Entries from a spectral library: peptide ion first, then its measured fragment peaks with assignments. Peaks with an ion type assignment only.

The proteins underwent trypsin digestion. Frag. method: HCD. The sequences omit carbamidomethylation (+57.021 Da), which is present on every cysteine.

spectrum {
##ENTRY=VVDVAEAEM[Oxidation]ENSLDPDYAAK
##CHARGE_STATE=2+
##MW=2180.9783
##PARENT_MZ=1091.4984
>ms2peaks
1. 129.102;11 <y1-H2O>
2. 130.086;5 <y1-NH3>
3. 147.113;12 <y1>
4. 171.112;5 <internal-VA>
5. 171.149;9 <a2>
6. 187.108;8 <internal-VD-CO>
7. 199.144;12 <b2>
8. 201.087;6 <internal-AE>
9. 213.086;4 <internal-DP>
10. 215.102;7 <internal-VD>
11. 218.150;16 <y2>
12. 286.140;8 <internal-DVA>
13. 289.187;18 <y3>
14. 300.154;7 <internal-VAE>
15. 314.171;47 <b3>
16. 376.150;5 <internal-PDY>
17. 385.247;8 <a4>
18. 413.243;8 <b4>
19. 415.181;6 <internal-DVAE>
20. 447.188;4 <internal-PDYA>
21. 452.250;19 <y4>
22. 484.273;6 <b5>
23. 518.223;4 <internal-PDYAA>
24. 567.274;6 <y5>
25. 613.316;5 <b6>
26. 664.330;100 <y6>
27. 684.356;6 <b7>
28. 779.356;24 <y7>
29. 979.472;10 <y9>
30. 1222.565;13 <y11>
31. 1369.600;8 <y12>
32. 1434.630;7 <y13-CH4SO>
33. 1498.636;8 <y13>
34. 1505.669;5 <y14-CH4SO>
35. 1569.672;10 <y14>
36. 1680.711;6 <y15-H2O>
37. 1769.747;6 <y16>
}
Match probability: 99%

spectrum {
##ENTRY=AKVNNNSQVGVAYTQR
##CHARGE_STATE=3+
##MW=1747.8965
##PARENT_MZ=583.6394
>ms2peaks
1. 129.102;50 <internal-VG-CO>
2. 136.075;17 <immonium Y>
3. 143.118;16 <internal-VA-CO>
4. 157.097;9 <internal-VG>
5. 171.113;10 <internal-VA>
6. 175.119;21 <y1>
7. 200.139;11 <b2>
8. 216.098;6 <internal-SQ>
9. 228.133;7 <internal-QV>
10. 303.177;7 <y2>
11. 355.683;7 <b7-H2O++>
12. 364.688;12 <b7++>
13. 404.224;22 <y3>
14. 567.287;53 <y4>
15. 638.324;96 <y5>
16. 728.370;8 <b7>
17. 737.392;26 <y6>
18. 794.414;100 <y7>
19. 839.406;12 <b8-NH3>
20. 856.427;23 <b8>
21. 893.479;27 <y8>
22. 995.491;10 <b10-NH3>
23. 1012.515;15 <b10>
}
Match probability: 98%

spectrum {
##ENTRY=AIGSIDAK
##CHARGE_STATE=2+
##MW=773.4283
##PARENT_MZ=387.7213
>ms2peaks
1. 129.102;33 <y1-H2O>
2. 130.086;6 <y1-NH3>
3. 143.117;5 <internal-IG-CO>
4. 147.113;15 <y1>
5. 157.133;100 <a2>
6. 171.113;2 <internal-IG>
7. 185.128;19 <b2>
8. 200.139;5 <y2-H2O>
9. 201.123;11 <y2-NH3>
10. 218.149;24 <y2>
11. 229.119;4 <internal-ID>
12. 242.149;5 <b3>
13. 258.146;4 <y5-H2O++>
14. 333.176;13 <y3>
15. 373.172;5 <internal-GSID>
16. 446.259;4 <y4>
17. 539.279;5 <b6-H2O>
18. 557.289;2 <b6>
19. 572.304;6 <y6-H2O>
20. 590.314;81 <y6>
21. 703.403;2 <y7>
}
Match probability: 99%

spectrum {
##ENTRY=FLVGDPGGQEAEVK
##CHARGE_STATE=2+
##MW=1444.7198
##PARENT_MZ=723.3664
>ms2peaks
1. 120.081;31 <immonium F>
2. 129.102;13 <y1-H2O>
3. 130.086;4 <y1-NH3>
4. 147.112;11 <y1>
5. 157.097;4 <internal-VG>
6. 185.164;6 <internal-LV-CO>
7. 213.087;3 <internal-DP>
8. 213.160;3 <internal-LV>
9. 233.165;67 <a2>
10. 246.182;7 <y2>
11. 261.160;70 <b2>
12. 272.125;12 <internal-VGD>
13. 340.160;4 <internal-PGGQ>
14. 360.229;4 <b3>
15. 446.259;5 <y4>
16. 457.732;24 <y9++>
17. 469.206;5 <internal-PGGQE>
18. 515.241;4 <y10++>
19. 532.270;6 <b5>
20. 540.240;4 <internal-PGGQEA>
21. 575.302;2 <y5>
22. 593.292;4 <y12++>
23. 703.367;4 <y6>
24. 760.384;5 <y7>
25. 817.407;8 <y8>
26. 914.457;100 <y9>
27. 1029.484;6 <y10>
28. 1086.508;28 <y11>
29. 1185.573;19 <y12>
}
Match probability: 99%